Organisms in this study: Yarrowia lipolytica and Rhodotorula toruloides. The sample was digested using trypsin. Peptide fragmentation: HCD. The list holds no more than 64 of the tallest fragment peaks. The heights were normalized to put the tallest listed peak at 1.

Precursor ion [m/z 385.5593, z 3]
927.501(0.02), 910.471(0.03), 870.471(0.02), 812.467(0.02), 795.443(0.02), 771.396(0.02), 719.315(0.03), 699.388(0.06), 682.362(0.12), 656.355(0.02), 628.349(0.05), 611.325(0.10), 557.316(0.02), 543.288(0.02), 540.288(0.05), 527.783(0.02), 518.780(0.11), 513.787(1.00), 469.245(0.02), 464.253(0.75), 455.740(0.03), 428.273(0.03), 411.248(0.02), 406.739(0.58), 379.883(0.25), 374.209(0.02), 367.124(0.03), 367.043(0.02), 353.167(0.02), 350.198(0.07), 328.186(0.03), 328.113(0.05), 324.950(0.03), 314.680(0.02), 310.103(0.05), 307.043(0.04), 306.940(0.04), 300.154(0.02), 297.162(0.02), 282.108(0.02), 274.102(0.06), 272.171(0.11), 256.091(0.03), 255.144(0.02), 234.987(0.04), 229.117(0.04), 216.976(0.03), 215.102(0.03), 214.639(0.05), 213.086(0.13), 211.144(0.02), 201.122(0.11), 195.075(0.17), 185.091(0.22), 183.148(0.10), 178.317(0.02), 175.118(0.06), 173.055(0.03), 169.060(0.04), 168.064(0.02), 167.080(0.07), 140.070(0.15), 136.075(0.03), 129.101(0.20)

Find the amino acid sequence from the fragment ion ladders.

A neutral mass of 1153.656 Da follows from the precursor at m/z 385.5593 with charge 3+.

y ladder from the C-terminus, baseline water + proton = 19.018:
y1 175.118: +156.100 = R
y2 272.171: +97.053 = P
y3 428.273: +156.102 = R
y4 557.316: +129.043 = E
y5 628.349: +71.033 = A
y6 699.388: +71.039 = A
y7 812.467: +113.079 = L/I
y8 927.501: +115.034 = D
End of the y ladder to MH+: 227.16 = a mass that would fit K + V

So far the sequence reads [227.16]DLAAERPR, with masses in place of the unread parts. Each L may be isoleucine.

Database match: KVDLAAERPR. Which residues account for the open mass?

KV accounts for the 227.16 gap (calc. 227.163).
Peptide mass: 1153.657 Da (calculated).

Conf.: firm
Interpreted peaks: y1 (175.118), y2 (272.171), y3 (428.273), y3++ (214.639), y4 (557.316), y5 (628.349), y5++ (314.680), y6 (699.388), y6++ (350.198), y7 (812.467), y7++ (406.739), y8 (927.501), y8++ (464.253), y9++ (513.787), y2-NH3 (255.144), y3-NH3 (411.248), y4-NH3 (540.288), y5-NH3 (611.325), y6-NH3 (682.362), y7-NH3 (795.443), y8-NH3 (910.471), y8-NH3++ (455.740), b2-NH3 (211.144), parent-NH3+++ (379.883), int DL-CO (201.122), int VD (215.102), int DL (229.117), int DLA (300.154), int VDL (328.186)